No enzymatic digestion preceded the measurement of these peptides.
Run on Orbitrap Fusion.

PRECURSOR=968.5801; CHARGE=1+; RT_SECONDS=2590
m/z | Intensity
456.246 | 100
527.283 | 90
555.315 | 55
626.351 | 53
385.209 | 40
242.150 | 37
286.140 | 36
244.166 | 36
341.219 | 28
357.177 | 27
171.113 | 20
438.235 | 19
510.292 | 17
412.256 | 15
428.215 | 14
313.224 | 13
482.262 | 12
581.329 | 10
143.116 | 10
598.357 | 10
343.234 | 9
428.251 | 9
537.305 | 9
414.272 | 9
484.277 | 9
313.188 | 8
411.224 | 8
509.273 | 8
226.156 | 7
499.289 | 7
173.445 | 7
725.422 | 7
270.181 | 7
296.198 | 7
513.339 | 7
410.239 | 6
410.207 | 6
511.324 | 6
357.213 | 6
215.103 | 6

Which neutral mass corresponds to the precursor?
Applying (m/z − 1.00728) × 1 yields 967.573 Da.

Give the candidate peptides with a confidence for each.
AVAVDVAVPK - very strong

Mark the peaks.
{"a2": 143.12, "b2": 171.11, "internal VD": 215.10, "y2-H2O": 226.16, "b3": 242.15, "y2": 244.17, "internal VAV": 270.18, "internal AVD": 286.14, "a4": 313.22, "b4": 341.22, "y3": 343.23, "internal VAVD": 385.21, "y4": 414.27, "a5": 428.25, "b5-H2O": 438.24, "b5": 456.25, "y5": 513.34, "b6-H2O": 537.31, "b6": 555.32, "a7": 598.36, "b7": 626.35, "b8": 725.42}

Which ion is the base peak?
The identity of the m/z 456.246 peak is b5: the first 5 residues (AVAVD), charge 1+.